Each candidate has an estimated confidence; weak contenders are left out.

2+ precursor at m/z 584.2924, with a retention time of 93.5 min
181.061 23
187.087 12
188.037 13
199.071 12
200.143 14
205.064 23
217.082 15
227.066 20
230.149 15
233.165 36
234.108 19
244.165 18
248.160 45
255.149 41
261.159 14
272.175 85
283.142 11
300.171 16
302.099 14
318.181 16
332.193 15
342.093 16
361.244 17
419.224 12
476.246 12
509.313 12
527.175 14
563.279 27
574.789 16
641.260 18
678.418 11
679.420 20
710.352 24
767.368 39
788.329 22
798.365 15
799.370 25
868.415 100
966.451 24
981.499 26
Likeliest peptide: WLTGFSGSNAK
Est. probability: 99%
Competing matches: n/a
Chemical formula: C53H78N14O16 | Calculated mass: 1166.5720 Da | Bonds covered: 8 of 10 | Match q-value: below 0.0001 | Measured neutral mass: 1166.570 Da | Order not shown by the fragments: N9-K11
Annotated peaks: 868.415 (y9+) | 272.175 (a2+) | 767.368 (y8+) | 563.279 (y6+) | 981.499 (y10+) | 710.352 (y7+) | 300.171 (b2+) | 332.193 (y3+) | 419.224 (y4+) | 476.246 (y5+)

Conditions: The material is from Chlorobaculum tepidum TLS. Conditions of this sample: material: whole cell lysate; time: 20 hours post incubation. The proteins underwent trypsin digestion. Fragmentation = HCD.